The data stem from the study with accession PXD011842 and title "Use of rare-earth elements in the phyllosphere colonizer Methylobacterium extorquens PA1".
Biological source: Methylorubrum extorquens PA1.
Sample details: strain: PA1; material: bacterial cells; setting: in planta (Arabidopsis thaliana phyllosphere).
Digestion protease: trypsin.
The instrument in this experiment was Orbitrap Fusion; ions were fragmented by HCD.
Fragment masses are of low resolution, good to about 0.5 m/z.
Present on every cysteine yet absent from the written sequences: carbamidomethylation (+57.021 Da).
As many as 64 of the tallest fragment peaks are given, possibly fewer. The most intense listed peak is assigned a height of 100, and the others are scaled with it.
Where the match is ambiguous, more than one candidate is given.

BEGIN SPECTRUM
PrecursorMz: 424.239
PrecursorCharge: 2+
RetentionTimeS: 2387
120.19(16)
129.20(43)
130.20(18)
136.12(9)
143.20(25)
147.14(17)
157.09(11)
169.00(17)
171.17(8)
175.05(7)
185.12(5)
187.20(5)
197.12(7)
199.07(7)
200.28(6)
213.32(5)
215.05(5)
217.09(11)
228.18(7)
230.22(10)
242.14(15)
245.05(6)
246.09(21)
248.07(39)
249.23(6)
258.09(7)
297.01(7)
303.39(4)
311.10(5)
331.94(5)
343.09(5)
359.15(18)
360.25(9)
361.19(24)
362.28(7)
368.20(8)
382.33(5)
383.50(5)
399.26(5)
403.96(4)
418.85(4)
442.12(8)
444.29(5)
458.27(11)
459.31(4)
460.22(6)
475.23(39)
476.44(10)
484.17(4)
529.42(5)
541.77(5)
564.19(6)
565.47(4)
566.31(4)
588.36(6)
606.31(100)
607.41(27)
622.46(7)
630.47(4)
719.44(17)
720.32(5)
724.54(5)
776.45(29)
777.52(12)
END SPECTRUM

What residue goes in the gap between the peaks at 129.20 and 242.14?
The observed gap, 112.94, agrees with the residue mass of leucine or isoleucine (L/I), 113.08.

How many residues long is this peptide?
Length: 8 residues.

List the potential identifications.
AGLMNLTK (almost certain)

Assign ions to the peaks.
129.20: b2
147.14: y1
230.22: y2-H2O
242.14: b3
248.07: y2
361.19: y3
362.28: y3 isotope
458.27: y4-NH3
475.23: y4
588.36: y5-H2O
606.31: y5
607.41: y5 isotope
719.44: y6
720.32: y6 isotope
776.45: y7
777.52: y7 isotope

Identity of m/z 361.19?
The peak at m/z 361.19 belongs to y3, i.e. the last 3 residues (LTK), charge 1+.